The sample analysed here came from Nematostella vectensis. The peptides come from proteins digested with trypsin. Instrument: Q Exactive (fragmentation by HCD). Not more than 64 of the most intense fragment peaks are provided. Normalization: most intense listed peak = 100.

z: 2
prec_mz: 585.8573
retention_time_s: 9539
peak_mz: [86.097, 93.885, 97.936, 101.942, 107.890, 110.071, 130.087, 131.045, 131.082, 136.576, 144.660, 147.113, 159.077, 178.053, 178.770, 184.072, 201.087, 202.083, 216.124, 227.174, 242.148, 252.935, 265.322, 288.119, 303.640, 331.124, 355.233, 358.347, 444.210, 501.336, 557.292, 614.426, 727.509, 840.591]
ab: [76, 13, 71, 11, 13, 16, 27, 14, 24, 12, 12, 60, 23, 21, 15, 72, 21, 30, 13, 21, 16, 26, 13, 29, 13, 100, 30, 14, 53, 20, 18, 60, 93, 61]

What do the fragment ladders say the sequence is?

With a charge of 2+, the precursor at m/z 585.8573 amounts to 1169.700 Da as a neutral molecule.

y series | from C-terminus | start H2O + H+ (19.018):
y1 147.113: +128.095 = K
y 501.336: +354.223 = a stretch that the mass alone does not identify
y 614.426: +113.090 = L/I
y 727.509: +113.083 = L/I
y 840.591: +113.082 = L/I
Step from the last y ion to MH+: 330.12 = a stretch that the mass alone does not identify

The b ladder begins at 1.007 (a proton) and is read from the N-terminus:
b1 131.045: +130.038 = S with the terminal +43.01
b2 202.083: +71.038 = A
b3 331.124: +129.041 = E
b4 444.210: +113.086 = L/I
b5 557.292: +113.082 = L/I

That gives (+43.01)-SAELLL<gap 354.223>K; these steps do not settle the rest. I and L are not distinguished.

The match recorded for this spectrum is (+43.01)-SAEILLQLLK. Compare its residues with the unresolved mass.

The gap of 354.223 is QLL, calculated 354.227.
Peptide mass: 1169.702 Da (calculated).

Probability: 90%
Fragment annotation: y1 = 147.113, y4 = 501.336, y5 = 614.426, y6 = 727.509, y7 = 840.591, b1 = 131.045, b2 = 202.083, b3 = 331.124, b4 = 444.210, b5 = 557.292, y1-NH3 = 130.087, b2-H2O = 184.072, AE internal = 201.087, IL internal = 227.174, LQ internal = 242.148, LLQ internal = 355.233, immonium L/I = 86.097